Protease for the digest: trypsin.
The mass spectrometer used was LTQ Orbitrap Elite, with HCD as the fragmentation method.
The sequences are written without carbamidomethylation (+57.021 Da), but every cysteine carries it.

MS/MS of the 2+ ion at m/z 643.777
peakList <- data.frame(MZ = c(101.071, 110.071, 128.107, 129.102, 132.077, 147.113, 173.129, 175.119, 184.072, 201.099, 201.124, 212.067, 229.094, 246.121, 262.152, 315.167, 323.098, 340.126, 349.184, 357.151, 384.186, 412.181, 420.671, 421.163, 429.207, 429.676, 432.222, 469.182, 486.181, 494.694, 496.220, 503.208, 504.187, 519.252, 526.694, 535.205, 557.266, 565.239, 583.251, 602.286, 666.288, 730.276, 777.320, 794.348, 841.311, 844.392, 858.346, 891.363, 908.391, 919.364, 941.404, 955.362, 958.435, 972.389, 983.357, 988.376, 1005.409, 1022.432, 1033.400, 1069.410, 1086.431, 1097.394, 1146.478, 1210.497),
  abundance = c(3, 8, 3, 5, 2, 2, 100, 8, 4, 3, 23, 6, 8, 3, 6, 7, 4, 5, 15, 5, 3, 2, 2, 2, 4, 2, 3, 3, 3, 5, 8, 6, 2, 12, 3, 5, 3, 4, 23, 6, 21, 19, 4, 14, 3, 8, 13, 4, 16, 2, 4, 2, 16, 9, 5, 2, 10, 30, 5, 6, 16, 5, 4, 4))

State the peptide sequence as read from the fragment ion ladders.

The precursor appears at m/z 643.777 with charge 2+; its neutral mass is 1285.539 Da.

Series: y; read from: C-terminus; start: water plus a proton (19.018):
y1 175.119: +156.101 = R
y2 262.152: +87.033 = S
y3 349.184: +87.032 = S
y4 496.220: +147.036 = M(+15.99)
y5 583.251: +87.031 = S
y7 858.346: +275.095 = tentatively M(+15.99) + Q, order unknown
y8 972.389: +114.043 = N
y9 1086.431: +114.042 = N
The whole peptide (MH+) lies 200.12 above the last y ion, matching tentatively L/I + S, or T + V, order unknown

With a proton (1.007) as the starting point, the b ladder from the N-terminus reads:
b2 201.124: +200.117 = tentatively L/I + S, or T + V, order unknown
b3 315.167: +114.043 = N
b4 429.207: +114.040 = N
b5 557.266: +128.059 = Q

b 557.266 plus y 583.251 differs from the neutral mass plus two protons by 147.04 = M(+15.99)

What the steps support is [gap 200.117]NNQM(ox)SM(ox)SSR; they leave the rest open.

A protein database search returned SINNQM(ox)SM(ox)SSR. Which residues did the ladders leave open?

Gap 200.117 -> SI (200.116)
Peptide mass: 1285.539 Da (calculated).

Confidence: very high, 99%
Annotation: 101.071: imm. Q | 173.129: a2 | 175.119: y1 | 201.099: internal-NN-28 | 201.124: b2 | 229.094: internal-NN | 262.152: y2 | 315.167: b3 | 349.184: y3 | 357.151: internal-NNQ | 412.181: b4-17 | 420.671: y7-18(2+) | 421.163: y7-17(2+) | 429.207: b4 | 429.676: y7(2+) | 432.222: y4-64 | 496.220: y4 | 504.187: internal-NNQM(ox) | 519.252: y5-64 | 535.205: y9-17(2+) | 557.266: b5 | 565.239: y5-18 | 583.251: y5 | 666.288: y6-64 | 794.348: y7-64 | 858.346: y7 | 908.391: y8-64 | 955.362: y8-17 | 972.389: y8 | 1022.432: y9-64 | 1069.410: y9-17 | 1086.431: y9